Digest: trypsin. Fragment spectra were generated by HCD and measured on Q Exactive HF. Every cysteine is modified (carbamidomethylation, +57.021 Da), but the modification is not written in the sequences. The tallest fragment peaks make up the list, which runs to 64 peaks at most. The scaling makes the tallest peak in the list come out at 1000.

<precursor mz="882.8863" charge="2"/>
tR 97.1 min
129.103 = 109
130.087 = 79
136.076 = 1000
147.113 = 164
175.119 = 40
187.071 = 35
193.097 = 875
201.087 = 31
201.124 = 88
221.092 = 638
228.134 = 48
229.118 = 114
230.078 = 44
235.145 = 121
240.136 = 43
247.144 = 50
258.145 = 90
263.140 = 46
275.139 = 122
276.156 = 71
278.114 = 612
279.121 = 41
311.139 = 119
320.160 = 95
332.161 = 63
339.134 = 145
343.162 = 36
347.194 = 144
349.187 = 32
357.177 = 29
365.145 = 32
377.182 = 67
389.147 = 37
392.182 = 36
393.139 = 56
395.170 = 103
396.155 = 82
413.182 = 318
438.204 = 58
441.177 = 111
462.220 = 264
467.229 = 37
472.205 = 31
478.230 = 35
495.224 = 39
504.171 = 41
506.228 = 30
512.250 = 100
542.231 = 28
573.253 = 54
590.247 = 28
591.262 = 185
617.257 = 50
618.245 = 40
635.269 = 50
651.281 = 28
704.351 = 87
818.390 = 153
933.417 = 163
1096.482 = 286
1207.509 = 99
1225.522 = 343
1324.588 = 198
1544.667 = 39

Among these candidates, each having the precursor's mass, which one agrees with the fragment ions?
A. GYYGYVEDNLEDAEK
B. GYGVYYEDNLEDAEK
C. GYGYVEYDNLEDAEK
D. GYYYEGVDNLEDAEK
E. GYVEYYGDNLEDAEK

GYGYVEYDNLEDAEK, candidate C.

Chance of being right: 99%
Peak labels: 129.103 [y1-18]; 130.087 [y1-17]; 136.076 [Y immonium]; 147.113 [y1]; 187.071 [internal DA]; 193.097 [a2]; 201.087 [internal AE]; 201.124 [internal VE-28]; 221.092 [b2]; 228.134 [internal NL]; 229.118 [internal VE]; 230.078 [internal DN]; 235.145 [internal YV-28]; 258.145 [y2-18]; 263.140 [internal YV]; 276.156 [y2]; 278.114 [b3]; 320.160 [internal GYV]; 343.162 [internal DNL]; 347.194 [y3]; 357.177 [internal NLE]; 392.182 [internal YVE]; 393.139 [internal YDN]; 413.182 [a4]; 441.177 [b4]; 462.220 [y4]; 472.205 [internal DNLE]; 506.228 [internal YDNL]; 573.253 [y5-18]; 591.262 [y5]; 651.281 [b6-18]; 704.351 [y6]; 818.390 [y7]; 933.417 [y8]; 1096.482 [y9]; 1207.509 [y10-18]; 1225.522 [y10]; 1324.588 [y11]; 1544.667 [y13]